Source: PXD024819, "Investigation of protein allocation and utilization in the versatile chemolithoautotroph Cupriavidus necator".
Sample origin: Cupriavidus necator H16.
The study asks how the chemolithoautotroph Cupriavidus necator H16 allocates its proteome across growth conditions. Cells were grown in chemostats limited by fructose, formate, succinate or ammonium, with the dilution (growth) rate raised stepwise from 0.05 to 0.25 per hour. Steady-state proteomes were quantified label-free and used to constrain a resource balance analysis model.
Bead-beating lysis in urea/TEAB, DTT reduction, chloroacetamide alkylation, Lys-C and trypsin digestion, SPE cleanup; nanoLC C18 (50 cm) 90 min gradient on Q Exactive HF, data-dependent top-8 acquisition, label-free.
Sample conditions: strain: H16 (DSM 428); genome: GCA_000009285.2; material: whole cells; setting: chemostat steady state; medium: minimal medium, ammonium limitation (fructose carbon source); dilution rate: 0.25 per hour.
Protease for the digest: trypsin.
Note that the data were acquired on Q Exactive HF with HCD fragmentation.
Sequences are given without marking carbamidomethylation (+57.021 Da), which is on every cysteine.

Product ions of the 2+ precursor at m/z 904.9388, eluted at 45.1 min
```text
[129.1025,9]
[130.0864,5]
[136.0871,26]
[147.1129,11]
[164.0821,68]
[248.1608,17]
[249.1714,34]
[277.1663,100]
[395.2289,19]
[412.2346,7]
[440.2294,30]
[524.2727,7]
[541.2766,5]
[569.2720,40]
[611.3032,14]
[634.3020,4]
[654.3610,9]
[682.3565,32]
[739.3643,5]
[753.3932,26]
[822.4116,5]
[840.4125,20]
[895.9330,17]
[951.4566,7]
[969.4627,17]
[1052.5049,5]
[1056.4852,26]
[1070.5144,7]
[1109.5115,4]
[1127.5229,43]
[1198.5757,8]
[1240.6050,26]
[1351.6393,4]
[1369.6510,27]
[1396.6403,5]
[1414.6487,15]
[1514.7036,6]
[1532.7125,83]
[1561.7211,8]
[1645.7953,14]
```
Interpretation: (+26.02)-HLYEIASETQSEFTK
Estimated confidence: strong
Alternatives: none
Calculated mass: 1807.8628 Da
Precursor mass error: +0.1 ppm
Cleavages seen: 13 of 14
Protein match: Phasin (phaP1, Q0KBV4)
Protein positions: 85-99
Organism: Cupriavidus necator
Measured neutral mass: 1807.863 Da
Peak labels: 129.1025 [y(1)-H2O]; 130.0864 [y(1)-NH3]; 136.0871 [a(1)]; 147.1129 [y(1)]; 164.0821 [b(1)]; 248.1608 [y(2)]; 249.1714 [a(2)]; 277.1663 [b(2)]; 395.2289 [y(3)]; 412.2346 [a(3)]; 440.2294 [b(3)]; 524.2727 [y(4)]; 541.2766 [a(4)]; 569.2720 [b(4)]; 611.3032 [y(5)]; 634.3020 [b(11)-H2O²⁺]; 654.3610 [a(5)]; 682.3565 [b(5)]; 739.3643 [y(6)]; 753.3932 [b(6)]; 822.4116 [b(7)-H2O]; 895.9330 [precursor-H2O²⁺]; 951.4566 [b(8)-H2O]; 969.4627 [b(8)]; 1052.5049 [b(9)-H2O]; 1056.4852 [y(9)]; 1070.5144 [b(9)]; 1109.5115 [y(10)-H2O]; 1127.5229 [y(10)]; 1198.5757 [b(10)]; 1240.6050 [y(11)]; 1351.6393 [y(12)-H2O]; 1369.6510 [y(12)]; 1396.6403 [b(12)-H2O]; 1414.6487 [b(12)]; 1514.7036 [y(13)-H2O]; 1532.7125 [y(13)]; 1561.7211 [b(13)]; 1645.7953 [y(14)]